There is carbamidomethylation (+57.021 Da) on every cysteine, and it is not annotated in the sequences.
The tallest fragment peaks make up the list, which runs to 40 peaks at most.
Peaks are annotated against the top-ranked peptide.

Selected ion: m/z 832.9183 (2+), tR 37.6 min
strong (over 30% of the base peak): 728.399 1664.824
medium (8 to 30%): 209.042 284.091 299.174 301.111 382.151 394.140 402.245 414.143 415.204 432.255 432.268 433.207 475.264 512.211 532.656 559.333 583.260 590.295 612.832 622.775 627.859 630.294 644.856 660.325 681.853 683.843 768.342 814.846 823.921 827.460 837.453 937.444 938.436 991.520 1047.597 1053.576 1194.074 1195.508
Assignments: 299.174 is b3 | 432.255 is y4 | 683.843 is y14++ | 728.399 is y8 | 823.921 is prec-H2O++ | 827.460 is y9 | 937.444 is b9
Peptide matches:
  IGQDGFGYVPGAAGLDK, 60%
Precursor neutral mass: 1663.822 Da

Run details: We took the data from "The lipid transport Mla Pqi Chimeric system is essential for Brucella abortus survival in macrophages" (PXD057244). The sample is from Brucella abortus. The sample: material: cell lysate; extract: Strep-tag affinity pull-down of MpcA (MagStrep XT beads). The protease used was trypsin. MS used: timsTOF Pro.